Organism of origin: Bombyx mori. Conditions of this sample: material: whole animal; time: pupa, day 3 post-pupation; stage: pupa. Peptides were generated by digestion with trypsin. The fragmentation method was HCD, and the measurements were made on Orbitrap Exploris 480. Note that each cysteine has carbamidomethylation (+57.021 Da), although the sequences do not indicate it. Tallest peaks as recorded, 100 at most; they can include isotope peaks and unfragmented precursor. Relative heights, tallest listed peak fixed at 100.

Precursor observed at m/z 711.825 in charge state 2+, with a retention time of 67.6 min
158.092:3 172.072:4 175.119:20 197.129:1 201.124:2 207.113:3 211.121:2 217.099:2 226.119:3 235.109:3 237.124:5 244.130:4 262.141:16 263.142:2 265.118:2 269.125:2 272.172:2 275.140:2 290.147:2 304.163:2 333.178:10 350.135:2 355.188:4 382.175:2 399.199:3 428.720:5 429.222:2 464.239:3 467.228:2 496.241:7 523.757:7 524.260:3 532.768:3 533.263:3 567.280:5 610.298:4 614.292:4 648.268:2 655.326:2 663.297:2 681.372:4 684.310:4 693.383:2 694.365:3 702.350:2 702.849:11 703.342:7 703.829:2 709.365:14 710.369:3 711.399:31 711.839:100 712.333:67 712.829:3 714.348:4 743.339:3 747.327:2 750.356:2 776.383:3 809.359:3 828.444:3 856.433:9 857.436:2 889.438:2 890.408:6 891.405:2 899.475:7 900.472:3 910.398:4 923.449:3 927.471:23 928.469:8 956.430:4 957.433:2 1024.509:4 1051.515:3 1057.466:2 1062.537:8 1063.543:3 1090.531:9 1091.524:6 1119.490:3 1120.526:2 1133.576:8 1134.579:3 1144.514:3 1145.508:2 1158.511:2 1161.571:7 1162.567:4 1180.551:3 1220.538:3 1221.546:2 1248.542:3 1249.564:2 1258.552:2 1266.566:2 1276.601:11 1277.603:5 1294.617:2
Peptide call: FNDRFEFYER
Match confidence: confident
Alternatives: -
Modified residues: none; Chemical formula: C66H87N17O19; Theoretical neutral mass: 1421.6364 Da; Share of listed intensity explained: 13%; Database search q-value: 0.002; Stretches of unproven order: F1-D3
Fragment annotation:
* 175.119 = y1
* 304.163 = y2
* 467.228 = y3
* 614.292 = y4
* 743.339 = y5
* 890.408 = y6
* 523.757 = y7 2+
* 809.359 = b6
* 956.430 = b7
* 1119.490 = b8
* 1248.542 = b9
* 158.092 = y1-NH3
* 1144.514 = y8-NH3
* 1258.552 = y9-NH3
* 663.297 = b5-NH3
* 1220.538 = a9
* 524.260 = y7 2+ M+1
* 891.405 = y6 M+1
* 957.433 = b7 M+1
* 1145.508 = y8-NH3 M+1
* 1221.546 = a9 M+1